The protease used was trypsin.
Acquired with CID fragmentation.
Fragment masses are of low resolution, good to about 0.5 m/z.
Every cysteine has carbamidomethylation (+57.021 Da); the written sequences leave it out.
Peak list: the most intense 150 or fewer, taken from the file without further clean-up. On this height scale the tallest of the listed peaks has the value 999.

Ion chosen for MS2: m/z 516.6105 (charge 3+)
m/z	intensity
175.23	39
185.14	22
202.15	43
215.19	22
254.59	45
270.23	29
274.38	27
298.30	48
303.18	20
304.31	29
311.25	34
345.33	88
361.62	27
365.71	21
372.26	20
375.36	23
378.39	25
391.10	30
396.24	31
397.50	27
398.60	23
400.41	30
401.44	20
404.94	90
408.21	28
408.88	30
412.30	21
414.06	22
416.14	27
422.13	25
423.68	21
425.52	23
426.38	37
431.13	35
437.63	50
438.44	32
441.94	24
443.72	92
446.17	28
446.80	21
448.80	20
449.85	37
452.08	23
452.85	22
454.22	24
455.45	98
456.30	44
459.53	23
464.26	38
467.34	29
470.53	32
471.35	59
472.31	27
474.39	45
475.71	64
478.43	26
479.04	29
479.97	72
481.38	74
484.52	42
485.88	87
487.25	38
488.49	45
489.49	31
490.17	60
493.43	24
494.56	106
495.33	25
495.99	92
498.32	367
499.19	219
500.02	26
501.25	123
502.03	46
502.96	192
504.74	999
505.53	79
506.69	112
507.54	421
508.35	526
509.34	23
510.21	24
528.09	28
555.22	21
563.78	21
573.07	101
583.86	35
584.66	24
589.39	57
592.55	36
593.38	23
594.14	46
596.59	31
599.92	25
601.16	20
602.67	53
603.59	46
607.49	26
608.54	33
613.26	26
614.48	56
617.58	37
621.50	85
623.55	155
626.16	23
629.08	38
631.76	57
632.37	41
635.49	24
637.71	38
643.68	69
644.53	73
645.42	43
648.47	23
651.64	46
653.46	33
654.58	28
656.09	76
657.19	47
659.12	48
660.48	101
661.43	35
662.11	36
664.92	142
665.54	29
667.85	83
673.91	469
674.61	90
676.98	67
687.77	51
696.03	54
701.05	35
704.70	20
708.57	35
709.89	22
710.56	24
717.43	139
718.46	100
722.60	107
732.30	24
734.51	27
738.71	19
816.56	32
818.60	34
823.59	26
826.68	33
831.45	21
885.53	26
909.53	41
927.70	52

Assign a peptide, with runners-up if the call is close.
SNTTLHATTIYAVR (prob. 99%)

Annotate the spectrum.
175.23 y1
202.15 b2
303.18 b3
345.33 y3
404.94 b8-H2O++
455.45 b9-H2O++
507.54 y9-H2O++
508.35 y4
509.34 y4 M+1
573.07 y10++
621.50 y5
623.55 y11++
664.92 y12-H2O++
673.91 y12++
722.60 y6
823.59 y7

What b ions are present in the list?
b2 and b3.

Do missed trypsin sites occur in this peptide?
No.